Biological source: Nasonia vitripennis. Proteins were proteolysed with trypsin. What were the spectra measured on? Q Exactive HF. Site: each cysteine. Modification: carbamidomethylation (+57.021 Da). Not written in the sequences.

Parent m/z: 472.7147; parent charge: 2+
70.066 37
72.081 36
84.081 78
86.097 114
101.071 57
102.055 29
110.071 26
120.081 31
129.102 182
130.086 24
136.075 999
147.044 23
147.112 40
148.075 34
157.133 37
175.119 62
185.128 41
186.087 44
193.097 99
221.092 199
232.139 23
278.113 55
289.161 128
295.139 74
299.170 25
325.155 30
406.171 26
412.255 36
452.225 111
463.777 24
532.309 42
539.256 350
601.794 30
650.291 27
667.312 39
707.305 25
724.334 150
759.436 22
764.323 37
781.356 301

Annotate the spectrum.
mz,ion
175.12,y1
232.14,y2
289.16,y3
452.23,y4
539.26,y5
667.31,y6
724.33,y7
781.36,y8
221.09,b2
278.11,b3
406.17,b4
650.29,y6-NH3
325.16,y6-H2O++
707.31,y7-NH3
764.32,y8-NH3
193.10,a2
186.09,int GQ
101.07,imm. Q
136.08,imm. Y

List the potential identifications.
* YGGQSYGGR [99%]
Likely also present: LANIAADKK, 2+, precursor 472.28. Ions: y1 147.11, b2 185.13, b3 299.17, b4 412.26, y5 532.31, y7 759.44